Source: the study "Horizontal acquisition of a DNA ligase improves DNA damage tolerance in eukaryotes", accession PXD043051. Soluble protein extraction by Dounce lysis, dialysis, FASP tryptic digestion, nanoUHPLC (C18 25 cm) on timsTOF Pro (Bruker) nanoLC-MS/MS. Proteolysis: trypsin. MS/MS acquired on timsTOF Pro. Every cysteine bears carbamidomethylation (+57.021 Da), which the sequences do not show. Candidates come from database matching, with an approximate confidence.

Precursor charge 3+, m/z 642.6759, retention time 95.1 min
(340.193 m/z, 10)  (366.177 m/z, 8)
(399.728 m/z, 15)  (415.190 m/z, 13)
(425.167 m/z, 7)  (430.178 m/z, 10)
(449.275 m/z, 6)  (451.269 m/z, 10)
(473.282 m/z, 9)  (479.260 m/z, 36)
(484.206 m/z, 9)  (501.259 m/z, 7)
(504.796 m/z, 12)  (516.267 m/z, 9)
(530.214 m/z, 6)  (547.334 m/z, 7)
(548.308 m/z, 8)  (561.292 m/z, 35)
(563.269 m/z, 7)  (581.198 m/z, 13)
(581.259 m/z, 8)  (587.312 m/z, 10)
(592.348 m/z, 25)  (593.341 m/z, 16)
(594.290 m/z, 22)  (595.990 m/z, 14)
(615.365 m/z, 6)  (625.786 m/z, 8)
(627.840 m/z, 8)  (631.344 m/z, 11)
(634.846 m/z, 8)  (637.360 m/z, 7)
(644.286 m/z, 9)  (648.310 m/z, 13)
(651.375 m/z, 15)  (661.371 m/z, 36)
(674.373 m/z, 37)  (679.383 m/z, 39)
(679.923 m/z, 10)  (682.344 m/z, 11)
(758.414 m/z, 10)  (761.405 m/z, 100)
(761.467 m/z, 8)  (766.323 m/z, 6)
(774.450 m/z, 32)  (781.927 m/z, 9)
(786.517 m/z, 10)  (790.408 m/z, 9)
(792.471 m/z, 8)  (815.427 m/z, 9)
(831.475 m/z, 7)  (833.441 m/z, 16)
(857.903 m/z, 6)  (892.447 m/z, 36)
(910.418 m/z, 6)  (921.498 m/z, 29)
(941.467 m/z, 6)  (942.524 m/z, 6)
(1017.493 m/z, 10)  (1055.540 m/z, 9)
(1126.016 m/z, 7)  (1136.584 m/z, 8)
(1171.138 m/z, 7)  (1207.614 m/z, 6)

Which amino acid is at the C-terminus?
K, lysine.

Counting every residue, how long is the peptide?
Number of residues: 17.

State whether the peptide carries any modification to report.
None.

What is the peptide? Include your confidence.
{"DHLIISIELMSIDDIAK": "fairly high"}

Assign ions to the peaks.
y5 (561.292); y6 (674.373); y7 (761.405); y8 (892.447); b3 (366.177); b4 (479.260); b5 (592.348); b6 (679.383); b6^2 (340.193); b7 (792.471); b8 (921.498); b6-18 (661.371); b7-18 (774.450); a4 (451.269)

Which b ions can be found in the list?
b3, b4, b5, b6, b7 and b8.

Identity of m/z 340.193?
What appears at m/z 340.193 is b6^2, namely the first 6 residues (DHLIIS), charge 2+.

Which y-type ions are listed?
y5, y6, y7 and y8.

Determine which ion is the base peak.
At m/z 761.405: y7, corresponding to the last 7 residues (SIDDIAK), charge 1+.